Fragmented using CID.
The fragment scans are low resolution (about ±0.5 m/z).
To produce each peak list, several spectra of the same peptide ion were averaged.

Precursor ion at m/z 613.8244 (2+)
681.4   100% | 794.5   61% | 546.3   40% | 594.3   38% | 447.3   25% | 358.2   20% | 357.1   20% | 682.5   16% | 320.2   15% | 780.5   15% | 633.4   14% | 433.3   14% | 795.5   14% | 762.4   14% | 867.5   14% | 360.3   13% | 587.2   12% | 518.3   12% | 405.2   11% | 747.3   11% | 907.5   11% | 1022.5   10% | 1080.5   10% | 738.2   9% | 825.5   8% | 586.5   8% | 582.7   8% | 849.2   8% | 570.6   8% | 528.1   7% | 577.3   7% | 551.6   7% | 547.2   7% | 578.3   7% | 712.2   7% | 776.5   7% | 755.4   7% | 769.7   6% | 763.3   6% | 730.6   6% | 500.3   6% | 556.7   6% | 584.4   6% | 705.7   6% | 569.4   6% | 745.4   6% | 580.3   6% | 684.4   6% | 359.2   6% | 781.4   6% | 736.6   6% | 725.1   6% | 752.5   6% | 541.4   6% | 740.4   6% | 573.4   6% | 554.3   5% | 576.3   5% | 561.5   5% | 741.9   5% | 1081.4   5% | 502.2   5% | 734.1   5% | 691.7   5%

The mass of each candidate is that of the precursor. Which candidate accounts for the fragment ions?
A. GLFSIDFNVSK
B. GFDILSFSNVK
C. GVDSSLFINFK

Result: B, GFDILSFSNVK. b and y ions that find a matching peak: 7 for A, 14 for B and 3 for C.

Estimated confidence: confident
Peak annotations: 681.4 = y6 | 794.5 = y7 | 546.3 = b5 | 594.3 = y5 | 447.3 = y4 | 682.5 = y6 iso1 | 320.2 = b3 | 780.5 = b7 | 633.4 = b6 | 433.3 = b4 | 795.5 = y7 iso1 | 762.4 = b7-H2O | 867.5 = b8 | 360.3 = y3 | 518.3 = a5 | 405.2 = a4 | 907.5 = y8 | 1022.5 = y9 | 1080.5 = b10 | 577.3 = y5-NH3 | 547.2 = b5 iso1 | 776.5 = y7-H2O | 763.3 = b7-H2O iso1 | 781.4 = b7 iso1 | 1081.4 = b10 iso1